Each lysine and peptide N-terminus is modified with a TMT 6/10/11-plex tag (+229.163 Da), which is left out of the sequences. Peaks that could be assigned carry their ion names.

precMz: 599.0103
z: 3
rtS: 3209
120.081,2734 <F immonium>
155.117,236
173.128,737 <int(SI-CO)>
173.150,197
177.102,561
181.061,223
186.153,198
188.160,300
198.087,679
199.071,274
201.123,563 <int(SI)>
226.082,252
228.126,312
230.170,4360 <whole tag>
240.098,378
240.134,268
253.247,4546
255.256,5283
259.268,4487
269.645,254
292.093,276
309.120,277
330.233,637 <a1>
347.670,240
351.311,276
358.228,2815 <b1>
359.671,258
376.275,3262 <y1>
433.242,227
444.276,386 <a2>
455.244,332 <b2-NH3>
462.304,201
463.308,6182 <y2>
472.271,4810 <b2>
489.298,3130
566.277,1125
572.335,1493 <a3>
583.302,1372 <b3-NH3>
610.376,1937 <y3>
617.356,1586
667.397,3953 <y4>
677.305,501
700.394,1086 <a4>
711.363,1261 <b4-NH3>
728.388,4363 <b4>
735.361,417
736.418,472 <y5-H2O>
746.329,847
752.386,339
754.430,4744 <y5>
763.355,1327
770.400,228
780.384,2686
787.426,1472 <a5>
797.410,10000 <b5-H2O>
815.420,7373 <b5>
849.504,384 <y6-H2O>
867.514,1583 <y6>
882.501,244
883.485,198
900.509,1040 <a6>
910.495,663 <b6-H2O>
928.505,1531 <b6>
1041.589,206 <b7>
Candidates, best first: {"QNQQSILSGFSK": 0.99}
Modified residues: only the fixed ones
Elemental formula: C73[13C]8H133N19[15N]2O24
Precursor error: +2.7 ppm
Cleavages seen: 10 of 11
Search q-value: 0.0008
Precursor neutral mass: 1794.009 Da
Residues the ladder does not order: none

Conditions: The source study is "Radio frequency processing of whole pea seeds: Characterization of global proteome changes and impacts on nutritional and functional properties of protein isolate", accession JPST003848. The sample was prepared from Lathyrus oleraceus subsp. oleraceus. Sample details: material: seed protein isolate. Digestion was done with trypsin. MS instrument: Q Exactive.